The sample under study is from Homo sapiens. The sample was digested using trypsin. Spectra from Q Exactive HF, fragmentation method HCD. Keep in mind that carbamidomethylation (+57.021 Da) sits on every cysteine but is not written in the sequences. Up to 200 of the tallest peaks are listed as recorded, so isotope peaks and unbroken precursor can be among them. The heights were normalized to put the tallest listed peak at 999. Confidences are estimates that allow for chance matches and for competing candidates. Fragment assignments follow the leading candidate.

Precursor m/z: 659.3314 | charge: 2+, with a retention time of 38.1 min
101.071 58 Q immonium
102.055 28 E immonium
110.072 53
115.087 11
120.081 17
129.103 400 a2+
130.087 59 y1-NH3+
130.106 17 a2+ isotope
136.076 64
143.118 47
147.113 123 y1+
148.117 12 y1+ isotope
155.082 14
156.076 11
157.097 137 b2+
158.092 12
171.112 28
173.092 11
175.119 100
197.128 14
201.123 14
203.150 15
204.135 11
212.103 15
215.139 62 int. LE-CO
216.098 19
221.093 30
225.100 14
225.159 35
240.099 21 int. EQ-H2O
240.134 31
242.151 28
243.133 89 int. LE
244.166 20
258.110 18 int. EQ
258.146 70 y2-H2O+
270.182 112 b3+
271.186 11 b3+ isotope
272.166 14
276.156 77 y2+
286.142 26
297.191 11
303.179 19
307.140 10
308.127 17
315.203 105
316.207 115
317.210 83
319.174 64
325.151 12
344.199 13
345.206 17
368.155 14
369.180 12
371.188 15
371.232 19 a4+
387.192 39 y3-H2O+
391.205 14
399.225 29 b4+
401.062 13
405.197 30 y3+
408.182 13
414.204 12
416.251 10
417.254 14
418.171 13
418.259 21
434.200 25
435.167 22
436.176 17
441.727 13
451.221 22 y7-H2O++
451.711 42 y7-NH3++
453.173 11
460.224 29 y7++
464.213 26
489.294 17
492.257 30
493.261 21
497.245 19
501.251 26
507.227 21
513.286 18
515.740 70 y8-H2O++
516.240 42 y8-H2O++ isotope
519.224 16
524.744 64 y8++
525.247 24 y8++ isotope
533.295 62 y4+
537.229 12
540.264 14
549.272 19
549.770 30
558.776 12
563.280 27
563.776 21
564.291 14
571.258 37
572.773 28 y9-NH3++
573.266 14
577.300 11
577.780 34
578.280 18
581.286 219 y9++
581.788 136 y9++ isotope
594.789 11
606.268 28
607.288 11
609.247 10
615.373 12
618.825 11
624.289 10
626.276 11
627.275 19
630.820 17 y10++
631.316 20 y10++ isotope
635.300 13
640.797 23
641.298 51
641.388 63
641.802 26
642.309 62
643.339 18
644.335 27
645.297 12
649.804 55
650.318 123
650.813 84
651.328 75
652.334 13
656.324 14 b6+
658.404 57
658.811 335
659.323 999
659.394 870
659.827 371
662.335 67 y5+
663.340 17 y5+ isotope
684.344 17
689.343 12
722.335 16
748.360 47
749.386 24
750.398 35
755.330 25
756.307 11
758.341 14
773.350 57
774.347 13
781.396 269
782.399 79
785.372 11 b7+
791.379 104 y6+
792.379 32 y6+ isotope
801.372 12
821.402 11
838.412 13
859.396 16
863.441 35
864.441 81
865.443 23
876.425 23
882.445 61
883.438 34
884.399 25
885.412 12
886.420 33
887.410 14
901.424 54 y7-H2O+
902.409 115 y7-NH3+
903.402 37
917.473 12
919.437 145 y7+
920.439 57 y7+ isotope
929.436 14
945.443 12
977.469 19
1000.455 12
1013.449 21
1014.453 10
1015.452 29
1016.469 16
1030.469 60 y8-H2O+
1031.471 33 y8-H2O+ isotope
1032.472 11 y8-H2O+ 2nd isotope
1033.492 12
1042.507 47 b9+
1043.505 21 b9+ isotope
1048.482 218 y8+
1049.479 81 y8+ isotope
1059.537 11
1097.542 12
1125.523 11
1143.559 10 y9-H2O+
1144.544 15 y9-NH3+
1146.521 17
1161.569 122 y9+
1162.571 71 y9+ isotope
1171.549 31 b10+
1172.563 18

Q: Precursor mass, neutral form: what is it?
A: The m/z less the proton mass (1.00728), all multiplied by 2, is 1316.648 Da.

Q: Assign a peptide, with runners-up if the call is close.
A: GVLEQEEKEEK
Reliability: very strong
Other contenders: n/a

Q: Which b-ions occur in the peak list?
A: b2, b3, b4, b6, b7, b9 and b10.